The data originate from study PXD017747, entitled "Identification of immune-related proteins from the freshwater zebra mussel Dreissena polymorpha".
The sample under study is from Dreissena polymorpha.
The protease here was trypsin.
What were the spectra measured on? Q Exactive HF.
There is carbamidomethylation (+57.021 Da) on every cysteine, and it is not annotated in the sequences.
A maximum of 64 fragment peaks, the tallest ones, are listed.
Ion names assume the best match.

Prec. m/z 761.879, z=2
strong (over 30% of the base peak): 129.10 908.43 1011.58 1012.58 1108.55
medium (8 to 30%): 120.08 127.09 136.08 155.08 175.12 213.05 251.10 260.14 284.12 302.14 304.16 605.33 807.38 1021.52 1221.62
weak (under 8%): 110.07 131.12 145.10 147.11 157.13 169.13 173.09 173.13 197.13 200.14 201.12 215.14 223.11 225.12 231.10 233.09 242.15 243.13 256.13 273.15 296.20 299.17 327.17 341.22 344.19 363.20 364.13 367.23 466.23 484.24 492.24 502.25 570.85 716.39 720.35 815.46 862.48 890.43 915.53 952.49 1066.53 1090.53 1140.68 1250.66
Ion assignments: 175.12 -> y(1)+ +R | 363.20 -> y(3)+ +ST | 492.24 -> y(4)+ +E | 605.33 -> y(5)+ +L | 720.35 -> y(6)+ +D | 807.38 -> y(7)+ +S | 908.43 -> y(8)+ +T | 1021.52 -> y(9)+ +L | 1108.55 -> y(10)+ +S | 1221.62 -> y(11)+ +L | 173.09 -> b(2)+ +AT | 302.14 -> b(3)+ +E | 502.25 -> b(5)+ +LS | 716.39 -> b(7)+ +LT | 890.43 -> y(8)-H2O+ | 1090.53 -> y(10)-H2O+ | 155.08 -> b(2)-H2O+ | 284.12 -> b(3)-H2O+ | 484.24 -> b(5)-H2O+ | 145.10 -> a(2)+
Rank 1: ATELSLTSDLESTR (confidence 90%)
Elemental formula: C62H107N17O27
Monoisotopic mass: 1521.7522 Da
Bonds covered: 11 of 13
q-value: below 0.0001
Source protein: Huntingtin interacting protein 1 (DPMN_011321, A0A9D4N3U3)
Protein positions: 564-577
Protein's organism: Dreissena polymorpha
Precursor neutral mass: 1521.743 Da